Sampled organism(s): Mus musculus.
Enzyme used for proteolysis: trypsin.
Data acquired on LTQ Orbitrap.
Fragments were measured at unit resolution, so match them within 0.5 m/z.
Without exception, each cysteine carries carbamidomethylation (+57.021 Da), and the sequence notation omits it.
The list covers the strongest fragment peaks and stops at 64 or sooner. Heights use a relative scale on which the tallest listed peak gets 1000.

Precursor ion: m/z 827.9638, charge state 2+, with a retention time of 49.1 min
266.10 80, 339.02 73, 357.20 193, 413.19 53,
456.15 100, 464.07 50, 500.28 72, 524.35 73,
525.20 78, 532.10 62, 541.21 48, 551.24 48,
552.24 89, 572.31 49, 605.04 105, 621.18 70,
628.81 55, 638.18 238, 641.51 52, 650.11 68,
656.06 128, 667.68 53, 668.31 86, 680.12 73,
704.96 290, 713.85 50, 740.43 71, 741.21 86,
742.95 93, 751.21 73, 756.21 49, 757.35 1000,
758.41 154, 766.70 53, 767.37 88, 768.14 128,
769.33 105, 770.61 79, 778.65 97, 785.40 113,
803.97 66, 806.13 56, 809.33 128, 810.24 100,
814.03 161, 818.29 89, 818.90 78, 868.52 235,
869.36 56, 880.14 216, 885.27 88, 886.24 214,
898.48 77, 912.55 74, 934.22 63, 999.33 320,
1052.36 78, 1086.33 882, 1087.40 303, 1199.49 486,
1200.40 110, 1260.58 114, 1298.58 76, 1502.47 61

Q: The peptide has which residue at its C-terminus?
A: K, lysine.

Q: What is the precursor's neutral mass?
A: The expression (m/z − 1.00728) × 2 evaluates to 1653.913 Da.

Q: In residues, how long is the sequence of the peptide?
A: It has 14 residues.

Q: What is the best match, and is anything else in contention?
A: VEQVLSLEPQHELK[Label:13C(6)]
P(correct): 0.99

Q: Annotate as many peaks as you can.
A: 266.10 y2 | 339.02 b3-H2O | 357.20 b3 | 456.15 b4 | 500.28 y8++ | 532.10 y4 | 541.21 a5 | 551.24 b5-H2O | 552.24 b5-NH3 | 638.18 b6-H2O | 656.06 b6 | 704.96 y12-H2O++ | 713.85 y12++ | 751.21 b7-H2O | 757.35 y6 | 758.41 y6 13C | 778.65 y13++ | 818.90 prec-H2O++ | 886.24 y7 | 898.48 b8 | 999.33 y8 | 1086.33 y9 | 1087.40 y9 13C | 1199.49 y10 | 1200.40 y10 13C | 1260.58 b11 | 1298.58 y11 | 1502.47 b13

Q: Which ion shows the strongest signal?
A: m/z 757.35 is identified as y6, representing the last 6 residues (PQHELK), charge 1+.

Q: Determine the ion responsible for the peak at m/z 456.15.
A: m/z 456.15: b4, the first 4 residues (VEQV), charge 1+.

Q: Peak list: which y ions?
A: y2, y4, y6, y7, y8, y9, y10, y11, y12 and y13.